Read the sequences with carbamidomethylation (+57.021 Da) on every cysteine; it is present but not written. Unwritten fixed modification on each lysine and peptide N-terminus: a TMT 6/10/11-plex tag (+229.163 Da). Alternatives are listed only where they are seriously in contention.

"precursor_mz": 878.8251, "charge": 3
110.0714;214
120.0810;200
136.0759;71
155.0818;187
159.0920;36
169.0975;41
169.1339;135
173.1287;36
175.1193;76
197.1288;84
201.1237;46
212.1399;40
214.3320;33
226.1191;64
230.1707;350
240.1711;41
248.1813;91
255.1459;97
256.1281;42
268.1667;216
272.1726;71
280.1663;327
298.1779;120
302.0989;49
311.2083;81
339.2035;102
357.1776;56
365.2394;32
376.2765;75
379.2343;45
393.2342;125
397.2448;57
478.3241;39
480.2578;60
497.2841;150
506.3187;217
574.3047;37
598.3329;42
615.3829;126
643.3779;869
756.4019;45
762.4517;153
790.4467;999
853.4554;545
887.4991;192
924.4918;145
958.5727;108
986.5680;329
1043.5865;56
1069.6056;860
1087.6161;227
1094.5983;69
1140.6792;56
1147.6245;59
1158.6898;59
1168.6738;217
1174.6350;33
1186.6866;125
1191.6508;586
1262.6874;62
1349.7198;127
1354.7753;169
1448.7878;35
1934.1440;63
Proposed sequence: YIHFPVTVVSAPGLAPSATPGAPR (0.99)
Modifications: only the fixed ones
Formula: C120[13C]4H193N30[15N]O32
Calculated mass: 2633.4532 Da
Matched intensity: 92%
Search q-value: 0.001
Observed mass: 2633.453 Da
Explained peaks:
| m/z | ion |
|---|---|
| 110.0714 | immonium H |
| 120.0810 | immonium F |
| 136.0759 | immonium Y |
| 155.0818 | PG internal |
| 169.0975 | AP internal |
| 169.1339 | PV-CO internal |
| 173.1287 | VT-CO internal |
| 175.1193 | y1+ |
| 197.1288 | PV internal |
| 201.1237 | VT internal |
| 226.1191 | APG internal |
| 230.1707 | intact tag |
| 255.1459 | y2-NH3+ |
| 256.1281 | SAP internal |
| 268.1667 | PGL internal |
| 272.1726 | y2+ |
| 280.1663 | PVT-H2O internal |
| 298.1779 | PVT internal |
| 339.2035 | APGL internal |
| 357.1776 | PSAT internal |
| 365.2394 | a1+ |
| 393.2342 | b1+ |
| 397.2448 | PVTV internal |
| 478.3241 | a2+ |
| 480.2578 | y5-NH3+ |
| 497.2841 | y5+ |
| 506.3187 | b2+ |
| 598.3329 | y6+ |
| 615.3829 | a3+ |
| 643.3779 | b3+ |
| 756.4019 | y8+ |
| 762.4517 | a4+ |
| 790.4467 | b4+ |
| 853.4554 | y9+ |
| 887.4991 | b5+ |
| 924.4918 | y10+ |
| 958.5727 | a6+ |
| 986.5680 | b6+ |
| 1069.6056 | b19++ |
| 1087.6161 | b7+ |
| 1094.5983 | y12+ |
| 1158.6898 | a8+ |
| 1168.6738 | b8-H2O+ |
| 1186.6866 | b8+ |
| 1191.6508 | y13+ |
| 1262.6874 | y14+ |
| 1349.7198 | y15+ |
| 1354.7753 | b10-H2O+ |
| 1448.7878 | y16+ |

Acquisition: organism=Homo sapiens. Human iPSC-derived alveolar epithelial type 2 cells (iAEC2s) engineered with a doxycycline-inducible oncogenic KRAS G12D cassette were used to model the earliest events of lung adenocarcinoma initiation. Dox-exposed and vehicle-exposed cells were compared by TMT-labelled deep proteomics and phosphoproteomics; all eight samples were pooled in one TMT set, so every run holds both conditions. Digestion of the proteins employed trypsin. Acquisition instrument: Q Exactive HF-X. Fragment peaks have been charge-reduced to 1+ wherever their charge could be determined.